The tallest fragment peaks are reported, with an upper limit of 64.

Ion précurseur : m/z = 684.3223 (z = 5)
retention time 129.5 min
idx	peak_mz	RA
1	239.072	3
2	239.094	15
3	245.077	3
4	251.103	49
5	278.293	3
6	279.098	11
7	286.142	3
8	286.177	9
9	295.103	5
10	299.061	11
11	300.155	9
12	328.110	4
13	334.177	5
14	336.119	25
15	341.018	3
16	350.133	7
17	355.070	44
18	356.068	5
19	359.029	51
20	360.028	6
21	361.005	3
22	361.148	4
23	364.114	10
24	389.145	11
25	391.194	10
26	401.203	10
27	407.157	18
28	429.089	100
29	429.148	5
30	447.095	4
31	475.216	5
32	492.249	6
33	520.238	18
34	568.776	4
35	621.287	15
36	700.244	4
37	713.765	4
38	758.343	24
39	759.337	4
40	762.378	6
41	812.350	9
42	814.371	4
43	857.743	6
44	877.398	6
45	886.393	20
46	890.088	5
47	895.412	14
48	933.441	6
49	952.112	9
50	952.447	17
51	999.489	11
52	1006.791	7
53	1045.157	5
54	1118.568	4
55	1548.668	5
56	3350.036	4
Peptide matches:
1. TLADYGIDEFTRIDAIEENDHLQHTESER: 0.90
PTMs: none
Formula: C145H221N41O55
Precursor mass error: -0.2 ppm
Bond coverage: 12 of 28
Measured neutral mass: 3416.575 Da
Residues whose order the peaks leave open: T1-A3, D8-I16, E17-D20, H24-T25, S27-R29
Ions assigned:
391.194 y3
520.238 y4
758.343 y6
886.393 y7
999.489 y8
568.776 y9^2
812.350 y13^2
895.412 y22^3
952.112 y24^3
286.177 b3
401.203 b4
621.287 b6
286.142 internal GID
300.155 internal LAD
334.177 internal YGI
336.119 internal DYG
350.133 internal ADY
407.157 internal ADYG
952.447 y24^3+i

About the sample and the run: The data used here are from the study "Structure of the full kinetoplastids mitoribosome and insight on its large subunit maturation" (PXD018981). The study's record names Leishmania tarentolae and Trypanosoma cruzi cruzi. Peptides were generated by digestion with trypsin. Tandem mass spectra were obtained on Q Exactive.